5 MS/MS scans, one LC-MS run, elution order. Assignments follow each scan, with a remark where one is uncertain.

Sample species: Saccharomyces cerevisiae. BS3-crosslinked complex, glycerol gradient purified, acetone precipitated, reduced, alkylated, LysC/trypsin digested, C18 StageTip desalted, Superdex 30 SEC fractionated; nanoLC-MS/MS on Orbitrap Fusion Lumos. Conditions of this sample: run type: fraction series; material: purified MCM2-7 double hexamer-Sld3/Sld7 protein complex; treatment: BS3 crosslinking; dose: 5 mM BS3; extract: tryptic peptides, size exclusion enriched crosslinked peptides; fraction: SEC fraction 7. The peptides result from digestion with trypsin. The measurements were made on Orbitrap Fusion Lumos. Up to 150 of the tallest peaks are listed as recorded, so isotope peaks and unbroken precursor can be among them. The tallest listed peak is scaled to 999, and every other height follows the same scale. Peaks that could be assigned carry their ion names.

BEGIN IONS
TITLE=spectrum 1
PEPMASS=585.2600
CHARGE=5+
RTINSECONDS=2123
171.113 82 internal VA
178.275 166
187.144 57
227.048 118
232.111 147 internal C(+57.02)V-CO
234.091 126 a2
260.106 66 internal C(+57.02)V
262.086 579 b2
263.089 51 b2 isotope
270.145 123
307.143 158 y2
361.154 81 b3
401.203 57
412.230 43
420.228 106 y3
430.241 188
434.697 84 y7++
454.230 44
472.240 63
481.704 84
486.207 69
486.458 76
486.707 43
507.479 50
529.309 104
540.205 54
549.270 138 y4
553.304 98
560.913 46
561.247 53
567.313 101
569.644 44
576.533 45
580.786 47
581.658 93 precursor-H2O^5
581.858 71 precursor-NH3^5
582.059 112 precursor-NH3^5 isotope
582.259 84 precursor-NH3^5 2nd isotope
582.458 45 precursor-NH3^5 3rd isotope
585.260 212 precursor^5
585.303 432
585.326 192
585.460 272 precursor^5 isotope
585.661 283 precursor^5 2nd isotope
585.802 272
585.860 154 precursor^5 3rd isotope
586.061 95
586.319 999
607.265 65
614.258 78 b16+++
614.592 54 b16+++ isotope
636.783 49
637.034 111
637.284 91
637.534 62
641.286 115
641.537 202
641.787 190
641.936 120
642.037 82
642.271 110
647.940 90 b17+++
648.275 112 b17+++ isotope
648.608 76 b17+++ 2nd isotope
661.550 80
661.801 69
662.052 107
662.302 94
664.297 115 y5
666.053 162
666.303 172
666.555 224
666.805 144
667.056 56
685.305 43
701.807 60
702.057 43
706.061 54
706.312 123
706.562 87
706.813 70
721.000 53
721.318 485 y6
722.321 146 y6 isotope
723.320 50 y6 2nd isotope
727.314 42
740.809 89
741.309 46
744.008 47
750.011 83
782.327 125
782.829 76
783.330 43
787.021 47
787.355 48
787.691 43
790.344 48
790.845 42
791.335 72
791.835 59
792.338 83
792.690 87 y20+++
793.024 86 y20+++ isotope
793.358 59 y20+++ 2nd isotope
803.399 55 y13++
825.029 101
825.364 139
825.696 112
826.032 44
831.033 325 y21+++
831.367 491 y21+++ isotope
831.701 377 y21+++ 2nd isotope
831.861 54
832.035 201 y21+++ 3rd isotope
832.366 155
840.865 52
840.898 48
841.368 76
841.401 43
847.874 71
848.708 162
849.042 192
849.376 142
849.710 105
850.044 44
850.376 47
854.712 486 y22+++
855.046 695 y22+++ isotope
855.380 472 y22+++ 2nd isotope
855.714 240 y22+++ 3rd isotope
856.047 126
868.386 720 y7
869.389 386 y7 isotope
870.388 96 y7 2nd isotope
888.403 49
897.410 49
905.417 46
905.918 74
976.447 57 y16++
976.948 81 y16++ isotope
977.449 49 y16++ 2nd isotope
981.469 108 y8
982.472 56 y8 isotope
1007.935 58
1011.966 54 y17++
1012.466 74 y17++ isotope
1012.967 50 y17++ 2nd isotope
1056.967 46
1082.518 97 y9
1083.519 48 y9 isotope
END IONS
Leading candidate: TC(+57.02)VADESHAGC(+57.02)EK(+58.01)SLHTLFGDELC(+57.02)K (0.70) or none of these (0.30)
Measured neutral mass: 2921.264 Da

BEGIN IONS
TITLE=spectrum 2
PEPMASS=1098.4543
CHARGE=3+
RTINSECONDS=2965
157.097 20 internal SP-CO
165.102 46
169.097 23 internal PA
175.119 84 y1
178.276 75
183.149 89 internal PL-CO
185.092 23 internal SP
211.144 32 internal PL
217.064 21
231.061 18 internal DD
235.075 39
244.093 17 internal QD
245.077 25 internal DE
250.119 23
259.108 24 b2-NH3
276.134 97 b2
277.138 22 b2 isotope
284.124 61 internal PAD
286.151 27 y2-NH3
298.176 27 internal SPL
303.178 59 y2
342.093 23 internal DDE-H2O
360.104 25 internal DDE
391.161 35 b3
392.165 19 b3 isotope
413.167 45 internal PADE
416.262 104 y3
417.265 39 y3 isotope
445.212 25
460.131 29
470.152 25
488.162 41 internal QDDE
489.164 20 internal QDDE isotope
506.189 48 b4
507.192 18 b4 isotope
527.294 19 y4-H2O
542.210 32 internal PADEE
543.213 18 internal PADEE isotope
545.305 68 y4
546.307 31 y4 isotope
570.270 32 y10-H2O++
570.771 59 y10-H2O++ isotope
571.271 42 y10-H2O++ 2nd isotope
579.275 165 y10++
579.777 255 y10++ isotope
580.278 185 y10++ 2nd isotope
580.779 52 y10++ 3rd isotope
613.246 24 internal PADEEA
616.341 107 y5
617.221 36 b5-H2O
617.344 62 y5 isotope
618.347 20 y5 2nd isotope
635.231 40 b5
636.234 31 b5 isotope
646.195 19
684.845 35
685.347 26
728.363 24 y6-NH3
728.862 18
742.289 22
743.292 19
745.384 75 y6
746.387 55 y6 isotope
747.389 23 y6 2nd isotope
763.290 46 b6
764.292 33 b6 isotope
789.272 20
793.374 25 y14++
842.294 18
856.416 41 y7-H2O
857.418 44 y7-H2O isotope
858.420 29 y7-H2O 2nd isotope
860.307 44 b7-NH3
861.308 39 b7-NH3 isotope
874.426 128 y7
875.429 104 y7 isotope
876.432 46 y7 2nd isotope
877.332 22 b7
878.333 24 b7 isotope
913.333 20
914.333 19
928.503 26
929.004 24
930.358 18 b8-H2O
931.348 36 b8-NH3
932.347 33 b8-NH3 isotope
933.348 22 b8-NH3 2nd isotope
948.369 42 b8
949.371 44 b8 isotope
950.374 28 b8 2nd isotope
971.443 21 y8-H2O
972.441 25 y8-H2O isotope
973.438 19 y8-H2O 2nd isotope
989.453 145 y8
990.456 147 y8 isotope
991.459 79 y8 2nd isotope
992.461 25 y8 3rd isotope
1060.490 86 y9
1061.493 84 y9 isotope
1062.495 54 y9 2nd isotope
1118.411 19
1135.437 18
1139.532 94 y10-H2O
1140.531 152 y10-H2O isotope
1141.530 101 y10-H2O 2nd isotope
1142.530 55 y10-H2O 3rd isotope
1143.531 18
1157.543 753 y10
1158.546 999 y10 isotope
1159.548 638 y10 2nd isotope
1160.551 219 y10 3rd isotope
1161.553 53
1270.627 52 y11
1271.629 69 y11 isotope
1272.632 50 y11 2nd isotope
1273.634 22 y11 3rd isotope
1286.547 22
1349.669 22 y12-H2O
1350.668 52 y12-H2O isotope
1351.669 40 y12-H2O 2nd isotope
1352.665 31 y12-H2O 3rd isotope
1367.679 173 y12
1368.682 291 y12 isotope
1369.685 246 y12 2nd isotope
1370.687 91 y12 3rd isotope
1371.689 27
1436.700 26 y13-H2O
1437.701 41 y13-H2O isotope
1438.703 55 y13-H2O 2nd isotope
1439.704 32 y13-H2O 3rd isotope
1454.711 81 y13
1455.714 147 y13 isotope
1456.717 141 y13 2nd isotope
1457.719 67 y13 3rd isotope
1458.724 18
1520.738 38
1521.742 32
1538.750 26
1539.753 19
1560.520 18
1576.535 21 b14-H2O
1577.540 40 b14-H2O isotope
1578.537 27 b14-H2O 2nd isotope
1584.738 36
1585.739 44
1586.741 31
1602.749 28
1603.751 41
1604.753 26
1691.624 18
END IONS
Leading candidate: FQDDEQNAGEDDN(+0.98)DIMSPLPADEEAELQR selected as M+1 (0.65) or none of these (0.35)
Measured neutral mass: 3292.341 Da (M+1 peak)

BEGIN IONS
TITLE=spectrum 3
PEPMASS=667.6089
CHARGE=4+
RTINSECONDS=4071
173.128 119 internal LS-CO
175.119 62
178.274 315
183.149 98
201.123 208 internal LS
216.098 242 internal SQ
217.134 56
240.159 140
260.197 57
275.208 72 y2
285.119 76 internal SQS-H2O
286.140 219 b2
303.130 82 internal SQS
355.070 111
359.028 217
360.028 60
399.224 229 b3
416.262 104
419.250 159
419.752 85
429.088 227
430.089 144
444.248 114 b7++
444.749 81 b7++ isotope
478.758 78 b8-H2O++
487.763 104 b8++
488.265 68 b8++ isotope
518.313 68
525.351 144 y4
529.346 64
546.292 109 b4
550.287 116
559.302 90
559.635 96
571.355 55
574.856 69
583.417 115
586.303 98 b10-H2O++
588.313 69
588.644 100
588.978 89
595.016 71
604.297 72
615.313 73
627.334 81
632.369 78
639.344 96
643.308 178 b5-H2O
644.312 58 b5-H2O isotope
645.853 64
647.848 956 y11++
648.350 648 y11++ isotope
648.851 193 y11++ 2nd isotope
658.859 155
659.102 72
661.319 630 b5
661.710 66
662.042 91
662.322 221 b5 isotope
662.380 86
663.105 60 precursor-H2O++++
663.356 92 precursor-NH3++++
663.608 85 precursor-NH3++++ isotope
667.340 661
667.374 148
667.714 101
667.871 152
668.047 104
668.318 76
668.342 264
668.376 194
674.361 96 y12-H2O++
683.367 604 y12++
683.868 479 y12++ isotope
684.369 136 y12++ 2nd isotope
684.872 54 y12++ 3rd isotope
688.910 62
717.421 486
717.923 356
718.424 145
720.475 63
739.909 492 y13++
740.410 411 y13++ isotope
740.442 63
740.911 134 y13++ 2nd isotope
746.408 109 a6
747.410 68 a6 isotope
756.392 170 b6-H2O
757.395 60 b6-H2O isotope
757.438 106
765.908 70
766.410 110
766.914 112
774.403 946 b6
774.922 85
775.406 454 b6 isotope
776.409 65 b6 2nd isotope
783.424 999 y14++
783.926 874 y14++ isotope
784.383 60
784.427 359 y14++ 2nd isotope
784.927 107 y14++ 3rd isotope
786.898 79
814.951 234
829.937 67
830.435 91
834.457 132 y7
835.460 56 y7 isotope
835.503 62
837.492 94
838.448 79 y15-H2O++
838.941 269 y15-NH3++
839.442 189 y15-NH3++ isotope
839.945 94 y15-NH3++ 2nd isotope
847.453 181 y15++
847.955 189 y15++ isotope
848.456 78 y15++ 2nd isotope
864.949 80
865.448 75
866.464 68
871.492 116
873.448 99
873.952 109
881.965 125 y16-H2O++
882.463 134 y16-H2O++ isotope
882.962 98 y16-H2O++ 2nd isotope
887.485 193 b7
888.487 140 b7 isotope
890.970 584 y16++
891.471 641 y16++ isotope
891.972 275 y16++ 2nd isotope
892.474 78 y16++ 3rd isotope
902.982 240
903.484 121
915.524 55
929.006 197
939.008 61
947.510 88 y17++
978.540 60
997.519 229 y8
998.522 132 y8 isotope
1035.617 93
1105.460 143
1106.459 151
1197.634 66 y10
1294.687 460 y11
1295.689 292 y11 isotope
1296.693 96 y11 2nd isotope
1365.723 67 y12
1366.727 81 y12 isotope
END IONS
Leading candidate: K(+42.01)DIFDILSQSLAPSIYGHDHIKK (0.70) or (+42.01)-KDIFDILSQSLAPSIYGHDHIKK (0.15)
Positional isomers that this scan does not fully resolve.
Measured neutral mass: 2666.406 Da

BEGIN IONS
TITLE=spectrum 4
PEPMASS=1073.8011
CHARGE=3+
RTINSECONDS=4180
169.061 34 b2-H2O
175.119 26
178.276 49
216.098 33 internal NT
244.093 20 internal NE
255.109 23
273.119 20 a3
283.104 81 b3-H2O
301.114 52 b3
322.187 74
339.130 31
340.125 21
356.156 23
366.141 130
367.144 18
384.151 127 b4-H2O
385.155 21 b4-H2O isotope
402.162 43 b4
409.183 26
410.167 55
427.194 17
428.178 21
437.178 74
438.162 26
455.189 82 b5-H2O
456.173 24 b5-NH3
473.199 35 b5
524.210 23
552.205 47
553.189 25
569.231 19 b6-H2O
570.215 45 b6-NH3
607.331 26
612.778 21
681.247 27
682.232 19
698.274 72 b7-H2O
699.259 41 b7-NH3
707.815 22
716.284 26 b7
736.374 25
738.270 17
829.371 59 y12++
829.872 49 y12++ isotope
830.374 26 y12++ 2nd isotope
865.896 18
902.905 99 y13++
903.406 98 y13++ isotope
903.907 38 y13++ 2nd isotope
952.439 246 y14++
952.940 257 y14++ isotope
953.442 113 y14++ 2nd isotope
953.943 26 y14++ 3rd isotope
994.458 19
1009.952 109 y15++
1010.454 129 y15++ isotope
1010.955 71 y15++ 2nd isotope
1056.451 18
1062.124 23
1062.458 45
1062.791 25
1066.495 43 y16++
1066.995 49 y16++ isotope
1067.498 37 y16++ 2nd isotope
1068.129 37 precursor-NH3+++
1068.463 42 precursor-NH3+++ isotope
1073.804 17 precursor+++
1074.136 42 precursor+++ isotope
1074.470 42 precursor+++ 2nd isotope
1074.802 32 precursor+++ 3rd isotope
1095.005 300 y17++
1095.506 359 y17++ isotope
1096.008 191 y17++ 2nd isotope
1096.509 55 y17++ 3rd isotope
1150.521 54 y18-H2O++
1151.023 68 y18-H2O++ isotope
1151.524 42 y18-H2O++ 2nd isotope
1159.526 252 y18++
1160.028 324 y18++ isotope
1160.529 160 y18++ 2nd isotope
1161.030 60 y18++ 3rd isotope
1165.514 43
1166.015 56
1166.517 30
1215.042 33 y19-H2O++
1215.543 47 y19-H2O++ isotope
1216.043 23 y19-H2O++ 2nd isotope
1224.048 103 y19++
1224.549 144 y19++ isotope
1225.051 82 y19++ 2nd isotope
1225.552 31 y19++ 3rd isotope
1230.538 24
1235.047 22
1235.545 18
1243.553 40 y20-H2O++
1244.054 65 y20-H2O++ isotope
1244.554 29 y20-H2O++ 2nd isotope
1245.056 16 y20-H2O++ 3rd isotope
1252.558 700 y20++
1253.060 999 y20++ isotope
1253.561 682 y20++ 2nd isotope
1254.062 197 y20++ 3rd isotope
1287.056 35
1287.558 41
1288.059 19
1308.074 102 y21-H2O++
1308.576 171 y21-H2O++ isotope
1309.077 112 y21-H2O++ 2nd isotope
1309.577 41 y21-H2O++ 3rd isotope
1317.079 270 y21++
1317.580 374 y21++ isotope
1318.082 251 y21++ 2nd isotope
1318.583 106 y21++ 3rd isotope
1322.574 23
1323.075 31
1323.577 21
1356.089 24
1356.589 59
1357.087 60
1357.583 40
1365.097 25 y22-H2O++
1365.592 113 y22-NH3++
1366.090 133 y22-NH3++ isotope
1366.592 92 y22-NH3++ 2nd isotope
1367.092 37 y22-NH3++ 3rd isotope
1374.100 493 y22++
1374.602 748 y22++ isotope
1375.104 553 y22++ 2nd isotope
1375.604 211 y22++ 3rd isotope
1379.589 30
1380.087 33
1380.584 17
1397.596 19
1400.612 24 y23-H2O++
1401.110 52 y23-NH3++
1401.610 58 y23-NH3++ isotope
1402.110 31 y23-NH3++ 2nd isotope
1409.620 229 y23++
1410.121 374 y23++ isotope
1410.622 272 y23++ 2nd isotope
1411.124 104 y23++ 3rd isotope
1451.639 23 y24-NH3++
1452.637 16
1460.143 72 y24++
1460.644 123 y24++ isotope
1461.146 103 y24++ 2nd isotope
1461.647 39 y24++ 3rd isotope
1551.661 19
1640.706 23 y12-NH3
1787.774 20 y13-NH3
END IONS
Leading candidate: EGNTANEGEEGLDVFSW(+31.99)TEEEEREFRK (0.75) or none of these (0.25)
Measured neutral mass: 3218.381 Da

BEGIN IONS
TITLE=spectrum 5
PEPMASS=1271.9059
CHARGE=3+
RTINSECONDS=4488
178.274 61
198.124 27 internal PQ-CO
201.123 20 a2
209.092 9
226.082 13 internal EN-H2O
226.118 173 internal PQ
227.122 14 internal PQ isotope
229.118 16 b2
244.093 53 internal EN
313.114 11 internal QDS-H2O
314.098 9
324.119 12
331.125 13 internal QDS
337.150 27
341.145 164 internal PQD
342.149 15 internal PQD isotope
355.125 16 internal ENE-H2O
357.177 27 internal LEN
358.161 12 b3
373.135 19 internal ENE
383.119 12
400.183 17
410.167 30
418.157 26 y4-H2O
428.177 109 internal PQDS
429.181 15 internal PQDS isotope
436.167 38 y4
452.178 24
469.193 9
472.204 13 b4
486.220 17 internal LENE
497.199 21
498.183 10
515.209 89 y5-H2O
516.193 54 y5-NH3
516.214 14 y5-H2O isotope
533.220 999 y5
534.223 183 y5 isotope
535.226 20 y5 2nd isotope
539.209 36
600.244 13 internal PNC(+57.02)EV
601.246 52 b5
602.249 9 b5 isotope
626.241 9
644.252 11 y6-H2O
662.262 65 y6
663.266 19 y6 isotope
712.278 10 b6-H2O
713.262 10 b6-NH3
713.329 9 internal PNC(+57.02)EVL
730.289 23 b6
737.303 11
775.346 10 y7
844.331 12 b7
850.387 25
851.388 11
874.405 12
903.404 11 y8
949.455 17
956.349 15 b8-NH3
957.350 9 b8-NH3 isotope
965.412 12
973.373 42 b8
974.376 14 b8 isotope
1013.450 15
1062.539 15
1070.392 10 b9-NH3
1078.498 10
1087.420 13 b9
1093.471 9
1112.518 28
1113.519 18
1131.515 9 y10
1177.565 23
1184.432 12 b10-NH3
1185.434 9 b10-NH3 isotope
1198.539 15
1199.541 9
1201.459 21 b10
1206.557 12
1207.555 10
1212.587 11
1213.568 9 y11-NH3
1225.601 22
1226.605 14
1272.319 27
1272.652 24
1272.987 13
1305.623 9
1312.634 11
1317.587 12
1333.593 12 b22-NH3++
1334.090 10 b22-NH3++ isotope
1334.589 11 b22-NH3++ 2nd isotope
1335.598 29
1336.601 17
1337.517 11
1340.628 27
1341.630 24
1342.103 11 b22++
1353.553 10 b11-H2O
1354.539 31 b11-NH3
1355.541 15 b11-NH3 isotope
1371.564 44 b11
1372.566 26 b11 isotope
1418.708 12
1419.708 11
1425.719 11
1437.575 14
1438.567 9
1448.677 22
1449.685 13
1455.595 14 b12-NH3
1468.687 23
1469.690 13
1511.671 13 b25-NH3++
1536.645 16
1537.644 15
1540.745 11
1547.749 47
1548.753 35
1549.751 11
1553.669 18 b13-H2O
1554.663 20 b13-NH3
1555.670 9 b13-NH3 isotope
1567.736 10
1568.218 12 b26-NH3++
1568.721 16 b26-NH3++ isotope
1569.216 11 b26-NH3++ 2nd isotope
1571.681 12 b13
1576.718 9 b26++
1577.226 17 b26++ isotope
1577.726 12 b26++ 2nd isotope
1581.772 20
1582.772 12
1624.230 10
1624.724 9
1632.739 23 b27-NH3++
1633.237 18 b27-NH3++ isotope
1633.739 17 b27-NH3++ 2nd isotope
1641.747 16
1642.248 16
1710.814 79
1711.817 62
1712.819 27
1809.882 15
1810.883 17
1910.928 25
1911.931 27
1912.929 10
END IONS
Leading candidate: DLENEENENNK(+42.01)TVYVIHPNC(+57.02)EVLDQLEPQDSS (0.90)
Measured neutral mass: 3812.696 Da